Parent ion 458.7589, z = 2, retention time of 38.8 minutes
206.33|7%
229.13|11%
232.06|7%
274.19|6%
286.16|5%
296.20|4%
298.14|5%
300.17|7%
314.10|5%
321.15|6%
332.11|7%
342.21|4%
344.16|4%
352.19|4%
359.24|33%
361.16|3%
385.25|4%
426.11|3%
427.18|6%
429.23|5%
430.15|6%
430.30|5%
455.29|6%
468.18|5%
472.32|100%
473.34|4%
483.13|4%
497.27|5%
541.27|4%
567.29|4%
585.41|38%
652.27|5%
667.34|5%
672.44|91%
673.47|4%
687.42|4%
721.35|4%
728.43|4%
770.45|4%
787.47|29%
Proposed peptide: EDSLLLAR [0.50] or EDSLILAR [0.50]
Mass alone cannot separate the I and L versions.
Measured neutral mass: 915.503 Da
Fragment ions (top candidate): {"y3": 359.24, "y4": 472.32, "y5": 585.41, "y6": 672.44, "y7": 787.47, "b3": 332.11, "y2-NH3": 229.13, "y3-NH3": 342.21, "y4-NH3": 455.29, "y7-NH3": 770.45, "b3-H2O": 314.10, "b4-H2O": 427.18}

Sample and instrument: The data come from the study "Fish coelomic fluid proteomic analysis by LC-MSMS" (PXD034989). The sample was digested using trypsin. Instrument used: timsTOF Pro.